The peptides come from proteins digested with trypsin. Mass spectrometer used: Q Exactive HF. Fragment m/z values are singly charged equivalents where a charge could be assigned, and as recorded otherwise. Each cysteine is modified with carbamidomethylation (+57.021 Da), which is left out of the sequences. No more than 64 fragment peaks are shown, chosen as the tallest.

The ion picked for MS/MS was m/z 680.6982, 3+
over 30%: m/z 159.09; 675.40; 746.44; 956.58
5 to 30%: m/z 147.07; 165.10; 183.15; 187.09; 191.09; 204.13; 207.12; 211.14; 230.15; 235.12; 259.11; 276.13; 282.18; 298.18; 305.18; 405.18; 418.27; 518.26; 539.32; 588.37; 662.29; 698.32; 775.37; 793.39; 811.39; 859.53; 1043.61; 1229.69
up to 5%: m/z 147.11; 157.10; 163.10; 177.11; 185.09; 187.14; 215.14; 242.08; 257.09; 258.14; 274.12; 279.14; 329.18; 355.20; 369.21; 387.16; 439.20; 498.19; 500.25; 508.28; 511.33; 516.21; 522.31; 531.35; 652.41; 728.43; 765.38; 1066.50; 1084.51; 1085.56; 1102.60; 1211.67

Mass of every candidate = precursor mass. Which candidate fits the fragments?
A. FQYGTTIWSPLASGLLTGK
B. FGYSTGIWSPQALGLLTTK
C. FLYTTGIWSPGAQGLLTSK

A: FQYGTTIWSPLASGLLTGK. Matched b and y fragment ions: 18 for A, 1 for B and 2 for C.

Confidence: 0.99
Peak identities: y10 956.58; y8 746.44; W immonium 159.09; y7 675.40; b2 276.13; y11 1043.61; int. PL-CO 183.15; y9 859.53; y3 305.18; y6 588.37; b7-H2O 793.39; int. PL 211.14; y4 418.27; y12 1229.69; y2 204.13; int. PLA 282.18; b7 811.39; int. PLASGL 539.32; b2-NH3 259.11; b6 698.32; int. SPL 298.18; int. SP 185.09; b9-H2O 1066.50; int. SGL 258.14; int. SPLA 369.21; y8-H2O 728.43; y5 531.35; y1 147.11; int. WS 274.12; b3 439.20; y12-H2O 1211.67; int. LASG 329.18; int. SP-CO 157.10; y11++ 522.31; int. TI-CO 187.14; int. TI 215.14; b9 1084.51